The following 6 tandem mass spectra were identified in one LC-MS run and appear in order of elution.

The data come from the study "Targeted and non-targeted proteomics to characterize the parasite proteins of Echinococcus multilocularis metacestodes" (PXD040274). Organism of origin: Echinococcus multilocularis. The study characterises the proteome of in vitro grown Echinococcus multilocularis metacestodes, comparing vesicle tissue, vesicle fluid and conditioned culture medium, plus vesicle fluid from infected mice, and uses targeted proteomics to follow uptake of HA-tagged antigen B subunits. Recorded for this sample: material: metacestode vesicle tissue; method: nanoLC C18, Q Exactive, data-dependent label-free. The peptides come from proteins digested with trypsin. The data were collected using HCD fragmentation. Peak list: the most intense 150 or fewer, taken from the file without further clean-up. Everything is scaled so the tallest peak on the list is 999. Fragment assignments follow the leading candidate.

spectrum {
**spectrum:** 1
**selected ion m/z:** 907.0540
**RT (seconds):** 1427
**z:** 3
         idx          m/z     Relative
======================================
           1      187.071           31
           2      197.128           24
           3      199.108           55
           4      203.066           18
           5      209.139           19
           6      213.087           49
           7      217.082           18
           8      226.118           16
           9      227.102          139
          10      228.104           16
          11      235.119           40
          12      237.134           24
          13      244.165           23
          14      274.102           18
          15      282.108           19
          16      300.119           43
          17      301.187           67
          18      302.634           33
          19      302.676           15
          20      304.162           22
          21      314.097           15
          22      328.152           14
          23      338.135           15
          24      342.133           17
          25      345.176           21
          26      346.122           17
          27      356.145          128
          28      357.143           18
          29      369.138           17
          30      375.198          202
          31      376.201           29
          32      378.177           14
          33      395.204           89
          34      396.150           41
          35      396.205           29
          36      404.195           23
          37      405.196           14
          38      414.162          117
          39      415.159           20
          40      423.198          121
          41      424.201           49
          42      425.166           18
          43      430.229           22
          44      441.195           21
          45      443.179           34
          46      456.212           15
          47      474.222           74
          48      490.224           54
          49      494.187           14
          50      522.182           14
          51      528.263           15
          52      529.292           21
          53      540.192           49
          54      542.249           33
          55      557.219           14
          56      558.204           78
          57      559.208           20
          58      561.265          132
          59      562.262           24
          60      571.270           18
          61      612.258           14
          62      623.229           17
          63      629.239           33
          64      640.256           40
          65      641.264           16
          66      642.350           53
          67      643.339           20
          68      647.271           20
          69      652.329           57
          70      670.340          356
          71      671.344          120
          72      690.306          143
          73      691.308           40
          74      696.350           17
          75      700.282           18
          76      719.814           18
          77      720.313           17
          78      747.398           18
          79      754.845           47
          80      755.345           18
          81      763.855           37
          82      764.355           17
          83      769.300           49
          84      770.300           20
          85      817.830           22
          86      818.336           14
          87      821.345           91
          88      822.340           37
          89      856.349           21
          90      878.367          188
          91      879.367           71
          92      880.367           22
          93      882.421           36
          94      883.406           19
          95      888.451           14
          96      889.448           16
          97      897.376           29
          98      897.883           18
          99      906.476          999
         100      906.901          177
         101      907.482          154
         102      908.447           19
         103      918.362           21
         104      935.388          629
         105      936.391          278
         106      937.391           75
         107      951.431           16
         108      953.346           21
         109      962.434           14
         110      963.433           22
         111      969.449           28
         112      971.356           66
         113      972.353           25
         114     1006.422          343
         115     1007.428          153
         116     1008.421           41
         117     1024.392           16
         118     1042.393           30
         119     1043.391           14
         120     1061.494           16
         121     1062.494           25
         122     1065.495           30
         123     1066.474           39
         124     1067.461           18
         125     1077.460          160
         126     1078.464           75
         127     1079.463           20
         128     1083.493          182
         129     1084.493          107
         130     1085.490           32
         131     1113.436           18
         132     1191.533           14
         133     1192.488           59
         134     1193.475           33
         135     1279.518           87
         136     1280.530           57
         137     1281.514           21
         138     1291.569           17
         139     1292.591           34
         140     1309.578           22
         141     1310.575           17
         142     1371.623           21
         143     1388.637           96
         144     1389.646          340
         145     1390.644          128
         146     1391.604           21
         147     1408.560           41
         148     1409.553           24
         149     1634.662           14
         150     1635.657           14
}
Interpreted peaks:
mz,ion
304.162,y2
375.198,y3
490.224,y4
561.265,y5
690.306,y6
821.345,y7
878.367,y8
935.388,y9
1006.422,y10
1077.460,y11
1192.488,y12
1279.518,y13
640.256,y13 2+
1408.560,y14
769.300,y15 2+
1634.662,y16
817.830,y16 2+
918.362,y18 2+
345.176,b3
474.222,b4
571.270,b5
670.340,b6
882.421,b8
969.449,b9
1083.493,b10
542.249,b10 2+
1309.578,b12
719.814,b13 2+
328.152,b3-NH3
456.212,b4-H2O
652.329,b6-H2O
951.431,b9-H2O
1065.495,b10-H2O
1066.474,b10-NH3
1291.569,b12-H2O
187.071,int(DA)
197.128,int(PV)
199.108,int(EP-CO)
203.066,int(DS)
213.087,int(PD)
217.082,int(TD)
227.102,int(EP)
274.102,int(SDA)
282.108,int(PDS-H2O)
300.119,int(PDS)
338.135,int(PEE-H2O)
346.122,int(TDE)
356.145,int(PEE)
414.162,int(PDSN)
441.195,int(DEPV)
443.179,int(TDEP)
558.204,int(PEESD)
629.239,int(PEESDA)
228.104,int(EP) M+1
376.201,y3 M+1
559.208,int(PEESD) M+1
671.344,b6 M+1
691.308,y6 M+1
720.313,b13 2+ M+1
818.336,y16 2+ M+1
879.367,y8 M+1
880.367,y8 M+2
936.391,y9 M+1
937.391,y9 M+2
1007.428,y10 M+1
1078.464,y11 M+1
1079.463,y11 M+2
1084.493,b10 M+1
1085.490,b10 M+2
1280.530,y13 M+1
1310.575,b12 M+1
1409.553,y14 M+1
1635.657,y16 M+1
What it could be:
  KTDEPVPDSNPEESDAAGGMEADAER with an M+2 precursor (prob. 99%)

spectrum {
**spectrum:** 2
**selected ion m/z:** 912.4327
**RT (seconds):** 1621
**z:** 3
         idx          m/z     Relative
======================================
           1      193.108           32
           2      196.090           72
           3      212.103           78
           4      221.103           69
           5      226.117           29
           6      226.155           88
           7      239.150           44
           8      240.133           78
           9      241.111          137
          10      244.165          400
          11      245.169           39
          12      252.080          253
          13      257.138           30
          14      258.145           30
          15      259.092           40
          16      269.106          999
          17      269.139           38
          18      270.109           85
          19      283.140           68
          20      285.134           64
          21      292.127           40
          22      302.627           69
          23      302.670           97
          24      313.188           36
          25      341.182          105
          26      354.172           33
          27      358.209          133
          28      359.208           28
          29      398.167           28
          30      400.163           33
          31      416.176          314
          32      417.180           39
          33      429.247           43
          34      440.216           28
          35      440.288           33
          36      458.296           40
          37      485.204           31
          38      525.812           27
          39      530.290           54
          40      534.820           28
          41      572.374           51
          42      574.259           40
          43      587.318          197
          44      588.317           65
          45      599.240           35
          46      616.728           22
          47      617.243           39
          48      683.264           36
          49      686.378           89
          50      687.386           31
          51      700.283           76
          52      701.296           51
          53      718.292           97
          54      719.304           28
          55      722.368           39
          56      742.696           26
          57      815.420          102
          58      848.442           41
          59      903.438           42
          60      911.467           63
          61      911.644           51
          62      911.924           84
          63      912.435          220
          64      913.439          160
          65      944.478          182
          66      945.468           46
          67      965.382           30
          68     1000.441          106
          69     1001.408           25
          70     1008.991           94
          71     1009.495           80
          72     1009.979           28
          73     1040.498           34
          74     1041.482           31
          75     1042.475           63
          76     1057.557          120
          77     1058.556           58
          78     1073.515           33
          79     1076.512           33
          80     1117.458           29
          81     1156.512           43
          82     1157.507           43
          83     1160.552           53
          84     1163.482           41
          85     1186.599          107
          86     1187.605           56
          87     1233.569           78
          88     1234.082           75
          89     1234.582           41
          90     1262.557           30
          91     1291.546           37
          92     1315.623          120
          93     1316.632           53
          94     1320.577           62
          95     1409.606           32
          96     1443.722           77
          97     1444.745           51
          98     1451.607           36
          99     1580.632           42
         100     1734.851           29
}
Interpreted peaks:
mz,ion
244.165,y2
358.209,y3
429.247,y4
530.290,y5
587.318,y6
686.378,y7
815.420,y8
944.478,y9
1057.557,y10
1186.599,y11
1315.623,y12
1443.722,y13
722.368,y13 2+
1734.851,y15
903.438,y16 2+
1008.991,y18 2+
1233.569,y22 2+
269.106,b2
416.176,b3
617.243,b5
718.292,b6
1000.441,b9
1163.482,b10
1291.546,b11
226.155,y2-H2O
341.182,y3-NH3
257.138,y5-NH3 2+
398.167,b3-H2O
485.204,b4-H2O
599.240,b5-H2O
700.283,b6-H2O
241.111,a2
212.103,int(PN)
240.133,int(KE-H2O)
258.145,int(KE)
259.092,int(EE)
283.140,int(PNA)
285.134,int(HF)
292.127,int(YQ)
574.259,int(PNAYQ)
245.169,y2 M+1
270.109,b2 M+1
417.180,b3 M+1
588.317,y6 M+1
687.386,y7 M+1
1009.495,y18 2+ M+1
1058.556,y10 M+1
1187.605,y11 M+1
1234.082,y22 2+ M+1
1234.582,y22 2+ M+2
1316.632,y12 M+1
What it could be:
  MHFSNTPNAYQKEEIEEVGTANPK with an M+1 precursor (prob. 99%)

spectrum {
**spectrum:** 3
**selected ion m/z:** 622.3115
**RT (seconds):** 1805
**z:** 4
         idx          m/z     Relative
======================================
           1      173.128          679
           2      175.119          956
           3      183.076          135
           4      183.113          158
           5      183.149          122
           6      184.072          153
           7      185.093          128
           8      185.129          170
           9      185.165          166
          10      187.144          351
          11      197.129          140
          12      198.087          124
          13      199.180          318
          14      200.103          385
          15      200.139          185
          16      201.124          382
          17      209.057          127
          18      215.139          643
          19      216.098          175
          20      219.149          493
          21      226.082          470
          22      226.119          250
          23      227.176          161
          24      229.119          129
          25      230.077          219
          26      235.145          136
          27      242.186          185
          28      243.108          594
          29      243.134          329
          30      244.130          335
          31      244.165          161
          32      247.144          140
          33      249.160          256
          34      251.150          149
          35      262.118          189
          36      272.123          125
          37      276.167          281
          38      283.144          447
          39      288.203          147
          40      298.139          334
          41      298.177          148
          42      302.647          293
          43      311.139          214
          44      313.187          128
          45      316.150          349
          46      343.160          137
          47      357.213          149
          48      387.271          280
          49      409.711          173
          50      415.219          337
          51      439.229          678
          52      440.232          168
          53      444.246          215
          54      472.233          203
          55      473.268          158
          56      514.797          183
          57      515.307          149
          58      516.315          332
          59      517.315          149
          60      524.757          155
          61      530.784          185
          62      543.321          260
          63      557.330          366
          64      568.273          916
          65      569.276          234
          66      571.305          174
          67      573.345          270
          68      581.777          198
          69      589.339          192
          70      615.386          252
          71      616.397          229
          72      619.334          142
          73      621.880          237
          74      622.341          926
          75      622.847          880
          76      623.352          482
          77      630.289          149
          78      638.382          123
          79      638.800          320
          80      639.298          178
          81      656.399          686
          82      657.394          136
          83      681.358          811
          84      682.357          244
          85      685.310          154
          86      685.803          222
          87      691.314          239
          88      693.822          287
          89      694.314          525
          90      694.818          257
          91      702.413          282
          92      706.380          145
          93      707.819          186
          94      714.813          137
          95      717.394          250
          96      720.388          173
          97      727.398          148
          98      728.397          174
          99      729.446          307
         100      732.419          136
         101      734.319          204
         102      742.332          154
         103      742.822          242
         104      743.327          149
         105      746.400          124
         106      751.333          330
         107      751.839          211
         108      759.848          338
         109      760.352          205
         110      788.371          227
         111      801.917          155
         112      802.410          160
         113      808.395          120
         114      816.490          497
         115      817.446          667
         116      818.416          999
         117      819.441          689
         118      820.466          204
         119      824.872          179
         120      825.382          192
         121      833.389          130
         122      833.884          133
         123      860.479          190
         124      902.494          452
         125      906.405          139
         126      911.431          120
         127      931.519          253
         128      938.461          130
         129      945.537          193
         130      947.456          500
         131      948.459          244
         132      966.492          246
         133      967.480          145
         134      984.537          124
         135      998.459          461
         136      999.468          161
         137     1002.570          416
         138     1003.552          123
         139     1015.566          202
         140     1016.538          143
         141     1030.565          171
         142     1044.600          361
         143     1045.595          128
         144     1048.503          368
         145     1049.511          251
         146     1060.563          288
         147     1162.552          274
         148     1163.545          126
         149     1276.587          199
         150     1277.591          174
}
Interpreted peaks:
mz,ion
175.119,y1
276.167,y2
439.229,y3
568.273,y4
681.358,y5
818.416,y6
409.711,y6 2+
947.456,y7
1048.503,y8
524.757,y8 2+
1162.552,y9
581.777,y9 2+
1276.587,y10
638.800,y10 2+
759.848,y12 2+
833.389,y13 2+
242.186,b2
357.213,b3
444.246,b4
557.330,b5
656.399,b6
630.289,y10-NH3 2+
693.822,y11-H2O 2+
694.314,y11-NH3 2+
751.333,y12-NH3 2+
824.872,y13-NH3 2+
906.405,y14-NH3 2+
638.382,b6-H2O
298.139,int(DSL-H2O)
316.150,int(DSL)
415.219,int(DSLV)
440.232,y3 M+1
569.276,y4 M+1
639.298,y10 2+ M+1
682.357,y5 M+1
694.818,y11-NH3 2+ M+1
751.839,y12-NH3 2+ M+1
760.352,y12 2+ M+1
833.884,y13 2+ M+1
948.459,y7 M+1
1049.511,y8 M+1
1277.591,y10 M+1
What it could be:
  IKDSLVYFNQNNTEHLEYTR with an M+2 precursor (prob. 99%)

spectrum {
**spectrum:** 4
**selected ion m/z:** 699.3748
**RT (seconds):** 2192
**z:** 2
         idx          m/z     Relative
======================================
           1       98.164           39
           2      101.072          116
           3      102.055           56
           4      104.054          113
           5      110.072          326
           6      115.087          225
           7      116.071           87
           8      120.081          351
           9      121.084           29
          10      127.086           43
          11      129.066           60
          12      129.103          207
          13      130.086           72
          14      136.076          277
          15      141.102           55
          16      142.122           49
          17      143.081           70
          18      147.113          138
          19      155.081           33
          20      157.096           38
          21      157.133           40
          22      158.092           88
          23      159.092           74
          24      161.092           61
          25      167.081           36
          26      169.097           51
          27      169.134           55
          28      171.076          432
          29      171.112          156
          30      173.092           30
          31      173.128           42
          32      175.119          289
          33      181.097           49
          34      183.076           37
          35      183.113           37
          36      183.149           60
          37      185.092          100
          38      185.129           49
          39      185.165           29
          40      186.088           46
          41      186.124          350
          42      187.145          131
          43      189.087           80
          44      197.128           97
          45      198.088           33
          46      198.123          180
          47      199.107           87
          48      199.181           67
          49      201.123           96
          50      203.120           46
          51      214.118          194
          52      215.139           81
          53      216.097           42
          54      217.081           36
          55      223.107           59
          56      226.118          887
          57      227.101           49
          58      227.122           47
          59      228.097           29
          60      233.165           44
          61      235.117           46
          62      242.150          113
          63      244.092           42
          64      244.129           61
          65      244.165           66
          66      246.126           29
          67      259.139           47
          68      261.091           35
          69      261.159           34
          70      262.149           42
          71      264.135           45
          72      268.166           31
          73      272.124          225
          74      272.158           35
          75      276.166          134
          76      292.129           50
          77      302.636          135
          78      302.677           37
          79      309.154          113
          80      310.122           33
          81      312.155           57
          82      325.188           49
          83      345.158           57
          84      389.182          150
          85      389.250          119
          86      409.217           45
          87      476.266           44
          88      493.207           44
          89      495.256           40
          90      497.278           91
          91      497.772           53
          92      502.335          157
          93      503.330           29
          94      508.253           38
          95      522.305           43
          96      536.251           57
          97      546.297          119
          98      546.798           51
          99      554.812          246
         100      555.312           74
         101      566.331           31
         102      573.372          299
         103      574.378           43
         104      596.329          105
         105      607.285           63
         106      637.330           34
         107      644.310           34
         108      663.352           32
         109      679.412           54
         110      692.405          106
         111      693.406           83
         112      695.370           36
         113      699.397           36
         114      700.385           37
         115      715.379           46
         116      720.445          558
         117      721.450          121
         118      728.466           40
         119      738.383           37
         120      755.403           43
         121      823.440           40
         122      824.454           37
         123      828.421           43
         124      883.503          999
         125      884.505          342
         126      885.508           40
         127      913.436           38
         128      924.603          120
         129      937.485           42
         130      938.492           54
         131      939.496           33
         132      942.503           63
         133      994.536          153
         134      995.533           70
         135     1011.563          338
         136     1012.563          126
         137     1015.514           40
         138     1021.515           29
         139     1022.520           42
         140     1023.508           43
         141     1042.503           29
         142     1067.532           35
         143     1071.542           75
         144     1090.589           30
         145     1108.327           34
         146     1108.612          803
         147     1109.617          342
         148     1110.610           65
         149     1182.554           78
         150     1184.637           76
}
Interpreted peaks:
mz,ion
175.119,y1
276.166,y2
389.250,y3
502.335,y4
573.372,y5
720.445,y6
883.503,y7
1011.563,y8
1108.612,y9
554.812,y9 2+
189.087,b2
158.092,y1-NH3
259.139,y2-NH3
994.536,y8-NH3
497.278,y8-H2O 2+
497.772,y8-NH3 2+
546.297,y9-NH3 2+
596.329,y10-H2O 2+
171.076,b2-H2O
272.124,b3-H2O
161.092,a2
157.133,int(AL-CO)
171.112,int(TP-CO)
181.097,int(TP-H2O)
185.129,int(AL)
187.145,int(IT-CO)
197.128,int(IT-H2O)
198.123,int(PQ-CO)
199.107,int(TP)
215.139,int(IT)
226.118,int(PQ)
264.135,int(QY-CO)
292.129,int(QY)
389.182,int(PQY)
536.251,int(PQYF)
607.285,int(PQYFA)
101.072,imm(Q)
120.081,imm(F)
136.076,imm(Y)
121.084,imm(F) M+1
227.122,int(PQ) M+1
546.798,y9-NH3 2+ M+1
555.312,y9 2+ M+1
574.378,y5 M+1
721.450,y6 M+1
884.505,y7 M+1
885.508,y7 M+2
995.533,y8-NH3 M+1
1012.563,y8 M+1
1109.617,y9 M+1
1110.610,y9 M+2
What it could be:
  STTPQYFALITR (prob. 99%)

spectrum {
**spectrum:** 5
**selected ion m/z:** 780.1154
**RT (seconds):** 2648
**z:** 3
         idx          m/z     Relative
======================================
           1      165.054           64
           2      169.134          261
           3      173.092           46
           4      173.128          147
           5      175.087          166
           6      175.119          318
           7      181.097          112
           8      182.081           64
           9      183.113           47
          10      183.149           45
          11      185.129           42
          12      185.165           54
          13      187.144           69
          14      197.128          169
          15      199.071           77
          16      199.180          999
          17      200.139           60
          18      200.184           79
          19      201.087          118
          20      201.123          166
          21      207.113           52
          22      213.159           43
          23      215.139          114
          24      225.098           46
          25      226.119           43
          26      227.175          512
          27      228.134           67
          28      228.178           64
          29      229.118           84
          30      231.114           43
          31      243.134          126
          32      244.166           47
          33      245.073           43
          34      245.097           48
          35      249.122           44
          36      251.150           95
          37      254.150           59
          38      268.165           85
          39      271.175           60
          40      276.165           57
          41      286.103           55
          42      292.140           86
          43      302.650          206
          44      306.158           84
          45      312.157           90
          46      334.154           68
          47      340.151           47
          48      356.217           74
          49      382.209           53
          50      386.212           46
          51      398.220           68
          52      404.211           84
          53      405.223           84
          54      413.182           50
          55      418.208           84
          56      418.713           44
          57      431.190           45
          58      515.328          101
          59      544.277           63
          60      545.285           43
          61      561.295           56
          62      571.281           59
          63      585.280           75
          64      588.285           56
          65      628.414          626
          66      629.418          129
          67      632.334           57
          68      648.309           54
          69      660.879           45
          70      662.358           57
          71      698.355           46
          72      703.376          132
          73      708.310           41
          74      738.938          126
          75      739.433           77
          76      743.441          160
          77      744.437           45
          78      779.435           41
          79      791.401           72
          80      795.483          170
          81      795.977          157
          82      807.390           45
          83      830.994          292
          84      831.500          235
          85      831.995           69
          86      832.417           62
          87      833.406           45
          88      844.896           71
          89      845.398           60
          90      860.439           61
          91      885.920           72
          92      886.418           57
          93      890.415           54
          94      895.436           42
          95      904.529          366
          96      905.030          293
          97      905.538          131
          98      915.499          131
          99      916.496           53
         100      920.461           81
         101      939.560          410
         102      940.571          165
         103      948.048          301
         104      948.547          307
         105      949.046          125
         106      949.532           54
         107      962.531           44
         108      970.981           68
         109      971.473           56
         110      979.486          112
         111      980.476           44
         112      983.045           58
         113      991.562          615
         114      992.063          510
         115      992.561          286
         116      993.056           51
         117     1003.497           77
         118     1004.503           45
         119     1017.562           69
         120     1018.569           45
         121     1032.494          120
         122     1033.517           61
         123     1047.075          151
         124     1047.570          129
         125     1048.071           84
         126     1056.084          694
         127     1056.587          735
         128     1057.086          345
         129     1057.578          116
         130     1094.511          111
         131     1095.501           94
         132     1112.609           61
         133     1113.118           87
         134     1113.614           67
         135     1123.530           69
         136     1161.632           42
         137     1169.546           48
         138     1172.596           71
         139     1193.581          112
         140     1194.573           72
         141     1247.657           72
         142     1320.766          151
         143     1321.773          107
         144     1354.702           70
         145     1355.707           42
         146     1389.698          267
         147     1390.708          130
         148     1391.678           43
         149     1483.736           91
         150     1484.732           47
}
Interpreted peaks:
mz,ion
175.119,y1
515.328,y5
628.414,y6
743.441,y7
939.560,y9
1320.766,y13
660.879,y13 2+
738.938,y14 2+
795.483,y15 2+
830.994,y16 2+
904.529,y17 2+
948.048,y18 2+
991.562,y19 2+
1056.084,y20 2+
227.175,b2
356.217,b3
1017.562,b9
271.175,y2-NH3
983.045,y19-NH3 2+
1047.075,y20-H2O 2+
199.180,a2
169.134,int(PV-CO)
185.129,int(AL)
197.128,int(PV)
200.139,int(VQ-CO)
201.123,int(DL-CO)
215.139,int(LE-CO)
226.119,int(QP)
228.134,int(VQ)
229.118,int(DL)
243.134,int(LE)
254.150,int(PGV)
312.157,int(PVD)
382.209,int(PGVQ)
200.184,a2 M+1
228.178,b2 M+1
629.418,y6 M+1
739.433,y14 2+ M+1
831.500,y16 2+ M+1
831.995,y16 2+ M+2
905.030,y17 2+ M+1
905.538,y17 2+ M+2
940.571,y9 M+1
948.547,y18 2+ M+1
949.046,y18 2+ M+2
992.063,y19 2+ M+1
992.561,y19 2+ M+2
993.056,y19 2+ M+3
1018.569,b9 M+1
1047.570,y20-H2O 2+ M+1
1048.071,y20-H2O 2+ M+2
1056.587,y20 2+ M+1
1057.086,y20 2+ M+2
1057.578,y20 2+ M+3
1321.773,y13 M+1
What it could be:
  LLESSFALRPGVQPVDLGGLLR with an M+1 precursor (prob. 99%)

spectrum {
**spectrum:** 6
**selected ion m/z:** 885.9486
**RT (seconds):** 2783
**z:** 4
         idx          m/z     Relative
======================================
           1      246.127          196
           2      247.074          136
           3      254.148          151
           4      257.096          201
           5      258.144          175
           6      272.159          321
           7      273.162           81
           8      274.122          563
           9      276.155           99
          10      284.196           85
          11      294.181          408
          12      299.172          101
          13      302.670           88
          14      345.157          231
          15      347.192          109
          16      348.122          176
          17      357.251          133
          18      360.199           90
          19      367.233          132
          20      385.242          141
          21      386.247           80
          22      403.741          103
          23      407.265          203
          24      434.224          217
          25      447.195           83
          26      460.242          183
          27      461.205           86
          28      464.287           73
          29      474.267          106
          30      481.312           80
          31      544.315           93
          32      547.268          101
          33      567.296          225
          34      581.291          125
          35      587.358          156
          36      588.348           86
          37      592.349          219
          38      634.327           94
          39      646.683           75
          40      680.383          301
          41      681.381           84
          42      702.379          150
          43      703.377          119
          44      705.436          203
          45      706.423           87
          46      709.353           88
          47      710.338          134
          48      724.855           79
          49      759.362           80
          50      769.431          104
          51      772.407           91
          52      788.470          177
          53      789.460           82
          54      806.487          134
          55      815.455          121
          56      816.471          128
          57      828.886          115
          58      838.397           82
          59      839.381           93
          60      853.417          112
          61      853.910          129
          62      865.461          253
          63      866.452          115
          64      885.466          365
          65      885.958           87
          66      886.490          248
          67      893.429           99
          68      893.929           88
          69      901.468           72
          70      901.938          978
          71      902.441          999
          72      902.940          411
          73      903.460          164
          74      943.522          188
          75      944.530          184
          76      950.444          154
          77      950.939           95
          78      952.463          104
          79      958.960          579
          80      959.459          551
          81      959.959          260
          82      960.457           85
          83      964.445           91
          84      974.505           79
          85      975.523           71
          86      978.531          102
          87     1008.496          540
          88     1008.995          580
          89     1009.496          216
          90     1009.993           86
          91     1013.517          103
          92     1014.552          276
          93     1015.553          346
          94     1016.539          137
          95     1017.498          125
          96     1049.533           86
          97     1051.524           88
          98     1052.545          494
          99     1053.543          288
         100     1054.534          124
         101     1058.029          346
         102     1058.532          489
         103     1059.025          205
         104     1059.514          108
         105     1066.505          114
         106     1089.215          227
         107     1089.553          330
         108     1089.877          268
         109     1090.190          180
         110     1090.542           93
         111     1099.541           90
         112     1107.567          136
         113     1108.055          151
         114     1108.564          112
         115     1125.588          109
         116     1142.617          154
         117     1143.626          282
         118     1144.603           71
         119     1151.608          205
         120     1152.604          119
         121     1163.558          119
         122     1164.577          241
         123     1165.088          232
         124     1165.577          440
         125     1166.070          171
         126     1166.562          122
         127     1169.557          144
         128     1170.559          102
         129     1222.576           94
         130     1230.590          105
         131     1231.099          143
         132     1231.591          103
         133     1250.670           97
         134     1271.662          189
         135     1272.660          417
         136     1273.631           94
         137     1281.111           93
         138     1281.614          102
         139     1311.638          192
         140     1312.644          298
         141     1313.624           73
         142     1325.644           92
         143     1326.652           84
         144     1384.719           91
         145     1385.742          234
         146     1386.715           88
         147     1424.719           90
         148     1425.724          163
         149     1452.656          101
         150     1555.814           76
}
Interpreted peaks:
mz,ion
276.155,y2
347.192,y3
434.224,y4
581.291,y5
709.353,y6
838.397,y7
1169.557,y10
1452.656,y13
853.417,y15 2+
901.938,y16 2+
958.960,y17 2+
1008.496,y18 2+
1058.029,y19 2+
1107.567,y20 2+
1230.590,y22 2+
1281.111,y23 2+
1089.215,y30 3+
274.122,b2
567.296,b5
680.383,b6
865.461,b8
978.531,b9
1325.644,b12
1424.719,b13
258.144,y2-H2O
893.429,y16-NH3 2+
950.444,y17-NH3 2+
1049.533,y19-NH3 2+
246.127,a2
294.181,int(PPV)
299.172,int(LGQ)
348.122,int(TMD)
367.233,int(PVLG)
407.265,int(PPVL)
461.205,int(LTMD)
464.287,int(PPVLG)
592.349,int(PPVLGQ)
634.327,int(PPRPGE)
681.381,b6 M+1
893.929,y16-NH3 2+ M+1
902.441,y16 2+ M+1
902.940,y16 2+ M+2
950.939,y17-NH3 2+ M+1
959.459,y17 2+ M+1
959.959,y17 2+ M+2
960.457,y17 2+ M+3
1008.995,y18 2+ M+1
1009.496,y18 2+ M+2
1009.993,y18 2+ M+3
1058.532,y19 2+ M+1
1059.025,y19 2+ M+2
1089.553,y30 3+ M+1
1170.559,y10 M+1
1231.099,y22 2+ M+1
1231.591,y22 2+ M+2
1281.614,y23 2+ M+1
1326.652,b12 M+1
1425.724,b13 M+1
What it could be:
  LC[Carbamidomethyl]PPVLGQLTMDVVVNPPRPGEPSFEQFSAEK with an M+2 precursor (prob. 99%)